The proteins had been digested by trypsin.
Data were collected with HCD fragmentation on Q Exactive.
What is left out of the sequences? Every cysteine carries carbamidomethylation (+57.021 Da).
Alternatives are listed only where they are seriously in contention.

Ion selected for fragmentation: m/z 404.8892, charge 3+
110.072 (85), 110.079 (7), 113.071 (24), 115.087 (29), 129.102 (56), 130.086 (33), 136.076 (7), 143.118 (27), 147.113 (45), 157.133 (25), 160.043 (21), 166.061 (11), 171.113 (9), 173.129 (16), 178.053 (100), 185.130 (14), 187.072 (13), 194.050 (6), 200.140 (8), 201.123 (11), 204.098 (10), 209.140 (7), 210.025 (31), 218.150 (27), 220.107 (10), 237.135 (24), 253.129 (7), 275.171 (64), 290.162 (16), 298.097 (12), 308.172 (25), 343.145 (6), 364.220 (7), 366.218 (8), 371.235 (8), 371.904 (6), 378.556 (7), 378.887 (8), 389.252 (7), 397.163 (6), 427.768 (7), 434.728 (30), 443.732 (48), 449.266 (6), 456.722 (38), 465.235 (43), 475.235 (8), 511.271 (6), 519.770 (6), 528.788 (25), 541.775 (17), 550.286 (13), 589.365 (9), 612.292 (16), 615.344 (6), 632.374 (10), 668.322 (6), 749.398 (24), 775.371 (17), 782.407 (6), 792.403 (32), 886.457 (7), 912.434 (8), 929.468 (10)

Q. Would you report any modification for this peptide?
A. Yes. On the peptide: citrullination on R8.

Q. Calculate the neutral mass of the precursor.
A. 1211.646 Da. Working: subtract the proton mass 1.00728 from the m/z, then multiply by 3.

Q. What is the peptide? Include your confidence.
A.
1. IAVHCTVR(cit)GAK: 0.90

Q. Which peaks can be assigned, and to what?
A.
immonium H	110.072
y(3)	275.171
y(1)-H2O	129.102
y(1)	147.113
y(8)++	465.235
y(8)-NH3++	456.722
y(1)-NH3	130.086
y(7)	792.403
y(2)	218.150
int AV-CO	143.118
a(2)	157.133
int AVH	308.172
int VH	237.135
y(10)-NH3++	541.775
y(7)-NH3	775.371
b(2)	185.130
y(10)++	550.286
int HC	298.097
y(2)-NH3	201.123
y(6)	632.374
y(8)	929.468
int AV	171.113
y(2)-H2O	200.140
y(8)-NH3	912.434
int VH-CO	209.140
int VHC	397.163
y(6)-NH3	615.344

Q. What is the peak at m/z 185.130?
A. The peak at m/z 185.130 is assigned to b(2), which represents the first 2 residues (IA), charge 1+.

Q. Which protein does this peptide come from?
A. Large ribosomal subunit protein uL5 (RPL11, P62913), residues 68 to 78.